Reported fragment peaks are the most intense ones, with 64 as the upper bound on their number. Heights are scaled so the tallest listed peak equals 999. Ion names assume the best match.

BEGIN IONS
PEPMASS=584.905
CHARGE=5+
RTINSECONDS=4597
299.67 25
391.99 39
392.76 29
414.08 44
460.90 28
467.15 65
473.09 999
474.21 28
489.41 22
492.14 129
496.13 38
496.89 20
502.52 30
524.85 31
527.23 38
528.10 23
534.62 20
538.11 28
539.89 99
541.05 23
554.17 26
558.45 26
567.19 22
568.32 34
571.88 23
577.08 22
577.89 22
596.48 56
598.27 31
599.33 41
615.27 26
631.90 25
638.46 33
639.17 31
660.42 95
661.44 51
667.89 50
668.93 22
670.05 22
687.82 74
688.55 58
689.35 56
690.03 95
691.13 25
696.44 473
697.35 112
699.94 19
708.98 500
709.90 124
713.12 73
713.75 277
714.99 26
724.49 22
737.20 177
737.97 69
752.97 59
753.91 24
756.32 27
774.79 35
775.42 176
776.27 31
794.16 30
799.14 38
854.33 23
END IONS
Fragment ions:
473.09 → y(14)+++
708.98 → y(14)++
696.44 → b(14)++
713.75 → y(21)+++
737.20 → y(22)+++
775.42 → y(23)+++
492.14 → y(4)
539.89 → y(10)++
660.42 → y(13)++
690.03 → y(20)+++
527.23 → b(5)
598.27 → b(6)
Call: [Carbamidomethyl]-VADALANAAGHLDDLPGALSALSDLHAHK
Estimated confidence: moderate
Lower-ranked matches: VAD[Carbamidomethyl]ALANAAGHLDDLPGALSALSDLHAHK, very weak
Precursor neutral mass: 2919.489 Da

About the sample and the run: The peptides result from digestion with trypsin. Fragmentation used: CID. Fragments were measured at unit resolution, so match them within 0.5 m/z.